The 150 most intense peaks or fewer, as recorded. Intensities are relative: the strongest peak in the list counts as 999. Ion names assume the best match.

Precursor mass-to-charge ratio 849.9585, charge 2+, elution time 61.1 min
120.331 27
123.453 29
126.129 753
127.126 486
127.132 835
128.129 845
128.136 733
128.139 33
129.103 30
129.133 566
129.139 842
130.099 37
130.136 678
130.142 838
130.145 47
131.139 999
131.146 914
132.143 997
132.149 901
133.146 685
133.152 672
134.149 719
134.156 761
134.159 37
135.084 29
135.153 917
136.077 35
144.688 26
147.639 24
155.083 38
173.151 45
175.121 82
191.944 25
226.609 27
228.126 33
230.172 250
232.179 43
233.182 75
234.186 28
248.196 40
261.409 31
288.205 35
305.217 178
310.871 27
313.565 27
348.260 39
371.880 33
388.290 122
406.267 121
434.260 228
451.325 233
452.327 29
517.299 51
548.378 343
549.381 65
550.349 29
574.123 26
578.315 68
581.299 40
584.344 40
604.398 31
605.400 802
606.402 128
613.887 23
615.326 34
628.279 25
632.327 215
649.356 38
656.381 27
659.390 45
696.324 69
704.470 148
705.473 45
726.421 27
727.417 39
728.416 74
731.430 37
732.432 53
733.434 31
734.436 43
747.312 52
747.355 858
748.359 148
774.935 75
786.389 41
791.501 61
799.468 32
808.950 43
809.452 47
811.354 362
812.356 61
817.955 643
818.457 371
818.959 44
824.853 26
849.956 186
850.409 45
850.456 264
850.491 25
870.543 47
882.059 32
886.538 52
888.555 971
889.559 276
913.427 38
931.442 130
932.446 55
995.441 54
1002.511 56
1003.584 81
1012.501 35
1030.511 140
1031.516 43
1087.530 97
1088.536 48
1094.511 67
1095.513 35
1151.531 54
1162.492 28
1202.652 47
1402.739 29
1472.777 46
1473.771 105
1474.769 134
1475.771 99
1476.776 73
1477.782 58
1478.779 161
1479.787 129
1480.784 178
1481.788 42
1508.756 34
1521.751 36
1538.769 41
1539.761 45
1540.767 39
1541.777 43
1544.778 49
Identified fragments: 451.325 [y1 +K[TMTpro]] | 548.378 [y2 +P] | 605.400 [y3 +G] | 704.470 [y4 +V] | 791.501 [y5 +S] | 888.555 [y6 +P] | 1003.584 [y7 +D] | 434.260 [b1 +[TMTpro]-E] | 581.299 [b2 +M[Oxidation]] | 696.324 [b3 +D] | 811.354 [b4 +D] | 995.441 [b6 +PS] | 1094.511 [b7 +V] | 1151.531 [b8 +G] | 870.543 [y6-H2O] | 517.299 [b2-CH4SO] | 632.327 [b3-CH4SO] | 747.355 [b4-CH4SO] | 931.442 [b6-CH4SO] | 1030.511 [b7-CH4SO] | 1087.530 [b8-CH4SO] | 406.267 [a1] | 817.955 [prec-CH4SO 2+] | 849.956 [prec 2+] | 305.217 [intact tag] | 126.129 [reporter] | 127.126 [reporter] | 127.132 [reporter] | 128.129 [reporter] | 128.136 [reporter] | 128.139 [reporter] | 129.133 [reporter] | 129.139 [reporter] | 130.136 [reporter] | 130.142 [reporter] | 130.145 [reporter] | 131.139 [reporter] | 131.146 [reporter] | 132.143 [reporter] | 132.149 [reporter] | 133.146 [reporter] | 133.152 [reporter] | 134.149 [reporter] | 134.156 [reporter] | 134.159 [reporter] | 135.153 [reporter] | 452.327 [y1 iso1] | 549.381 [y2 iso1] | 606.402 [y3 iso1] | 705.473 [y4 iso1] | 748.359 [b4-CH4SO iso1] | 812.356 [b4 iso1] | 818.457 [prec-CH4SO 2+ iso1] | 818.959 [prec-CH4SO 2+ iso2] | 850.456 [prec 2+ iso1] | 889.559 [y6 iso1] | 932.446 [b6-CH4SO iso1] | 1031.516 [b7-CH4SO iso1] | 1088.536 [b8-CH4SO iso1] | 1095.513 [b7 iso1]
Proposed peptide: [TMTpro]-EM[Oxidation]DDPSVGPK[TMTpro], probability 99%
Molecular formula: C60[13C]14H121N13[15N]4O25S | Monoisotopic mass: 1697.8791 Da | Precursor mass error: +13.7 ppm | Bonds covered: 9 of 9 | Protein: Splicing factor 3B subunit 2 (Sf3b2, Q3UJB0) | Residues: 242-251 | Observed mass: 1697.902 Da

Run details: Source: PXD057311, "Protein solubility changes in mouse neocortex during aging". The specimen is from Mus musculus. Experimental condition: run type: fraction series; material: neocortex; fraction: basic pH fraction 42. Digestion protease: trypsin. Instrument = Orbitrap Exploris 480; fragmentation = HCD.